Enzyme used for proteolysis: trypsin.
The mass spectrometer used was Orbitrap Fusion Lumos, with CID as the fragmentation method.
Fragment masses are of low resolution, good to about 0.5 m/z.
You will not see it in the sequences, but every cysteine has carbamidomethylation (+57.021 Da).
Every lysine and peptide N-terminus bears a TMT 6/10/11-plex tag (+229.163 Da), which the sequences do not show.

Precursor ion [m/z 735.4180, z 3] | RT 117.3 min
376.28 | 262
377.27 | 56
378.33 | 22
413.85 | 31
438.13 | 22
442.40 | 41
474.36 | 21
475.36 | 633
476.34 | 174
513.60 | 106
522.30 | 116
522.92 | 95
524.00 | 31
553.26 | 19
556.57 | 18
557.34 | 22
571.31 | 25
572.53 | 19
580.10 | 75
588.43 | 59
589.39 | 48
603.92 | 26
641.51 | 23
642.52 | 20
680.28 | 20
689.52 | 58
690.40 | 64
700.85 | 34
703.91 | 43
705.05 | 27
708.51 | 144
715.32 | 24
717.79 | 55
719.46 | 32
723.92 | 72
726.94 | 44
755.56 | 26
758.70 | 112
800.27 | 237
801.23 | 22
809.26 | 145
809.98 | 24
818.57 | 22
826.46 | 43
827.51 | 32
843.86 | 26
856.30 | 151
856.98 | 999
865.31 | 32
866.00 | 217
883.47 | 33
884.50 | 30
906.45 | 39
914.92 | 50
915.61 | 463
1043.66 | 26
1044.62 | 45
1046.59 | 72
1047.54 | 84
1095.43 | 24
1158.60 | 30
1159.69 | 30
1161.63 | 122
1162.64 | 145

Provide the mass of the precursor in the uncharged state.
2203.232 Da, found by subtracting 1.00728 from the m/z and multiplying the difference by 3.

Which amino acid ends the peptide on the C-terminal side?
Lysine [K].

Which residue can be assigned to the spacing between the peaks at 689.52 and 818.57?
Gap 129.05: glutamate (E), residue mass 129.04.

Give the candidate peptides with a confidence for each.
VLAQNAGYDPQETLVK
How sure: very strong, 99%

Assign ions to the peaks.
{"y(1) +K": 376.28, "y(2) +V": 475.36, "y(3) +L": 588.43, "y(4) +T": 689.52, "y(5) +E": 818.57, "y(7) +PQ": 1043.66, "y(7) 2+": 522.30, "y(8) +D": 1158.60, "b(2) +VL": 442.40, "b(4) +AQ": 641.51, "b(5) +N": 755.56, "b(6) +A": 826.46, "b(7) +G": 883.47, "b(8) +Y": 1046.59, "b(9) +D": 1161.63, "b(12) 2+ +PQE": 758.70, "b(13) 2+ +T": 809.26, "y(1) M+1": 377.27, "y(2) M+1": 476.34}

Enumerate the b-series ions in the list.
b2, b4, b5, b6, b7, b8, b9, b12 and b13.

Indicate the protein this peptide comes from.
T-complex protein 1 subunit zeta-2 (CCT6B, Q92526), residues 450 to 465.

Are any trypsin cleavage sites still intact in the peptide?
Zero missed sites.

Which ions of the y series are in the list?
y1, y2, y3, y4, y5, y7 and y8.